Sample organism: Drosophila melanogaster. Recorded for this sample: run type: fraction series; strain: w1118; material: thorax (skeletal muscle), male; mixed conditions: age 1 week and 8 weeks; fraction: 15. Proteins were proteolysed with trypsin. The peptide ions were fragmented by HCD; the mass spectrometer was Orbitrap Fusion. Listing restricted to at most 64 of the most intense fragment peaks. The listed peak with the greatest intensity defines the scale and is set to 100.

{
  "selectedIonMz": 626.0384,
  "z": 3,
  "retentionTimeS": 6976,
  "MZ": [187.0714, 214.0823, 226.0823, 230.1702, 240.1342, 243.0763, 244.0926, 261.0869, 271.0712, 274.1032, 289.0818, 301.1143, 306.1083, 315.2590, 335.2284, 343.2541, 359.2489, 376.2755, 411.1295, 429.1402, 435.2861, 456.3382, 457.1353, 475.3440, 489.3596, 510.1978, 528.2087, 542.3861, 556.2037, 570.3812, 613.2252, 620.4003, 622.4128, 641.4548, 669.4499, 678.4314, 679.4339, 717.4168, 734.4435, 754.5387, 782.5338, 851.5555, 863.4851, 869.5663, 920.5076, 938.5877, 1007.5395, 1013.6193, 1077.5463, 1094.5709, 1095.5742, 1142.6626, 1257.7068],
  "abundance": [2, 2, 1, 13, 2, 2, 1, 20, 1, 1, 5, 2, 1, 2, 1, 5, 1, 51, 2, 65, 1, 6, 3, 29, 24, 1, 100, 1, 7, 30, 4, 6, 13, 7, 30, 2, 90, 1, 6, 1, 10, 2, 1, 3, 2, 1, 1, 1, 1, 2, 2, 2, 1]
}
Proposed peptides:
* [+229.1629]-LLNVISSGENMLK[+229.1629] (very strong)
Molecular formula: C77[13C]8H148N18[15N]2O24S | Monoisotopic mass: 1875.0905 Da | Precursor error: +1.5 ppm | Matched intensity: 38% | Cleavages seen: 12 of 12 | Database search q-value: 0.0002 | Organism: Drosophila melanogaster
Peaks accounted for: [(230.1702, "tag ion"), (274.1032, "int SGE"), (301.1143, "int GEN"), (315.2590, "a1"), (343.2541, "b1"), (359.2489, "y1-NH3"), (376.2755, "y1"), (456.3382, "b2"), (489.3596, "y2"), (542.3861, "a3"), (570.3812, "b3"), (620.4003, "y3"), (641.4548, "a4"), (669.4499, "b4"), (717.4168, "y4-NH3"), (734.4435, "y4"), (754.5387, "a5"), (782.5338, "b5"), (851.5555, "b6-H2O"), (863.4851, "y5"), (869.5663, "b6"), (920.5076, "y6"), (938.5877, "b7-H2O"), (1007.5395, "y7"), (1013.6193, "b8"), (1077.5463, "y8-NH3"), (1094.5709, "y8"), (1095.5742, "y8 iso1"), (1142.6626, "b9")]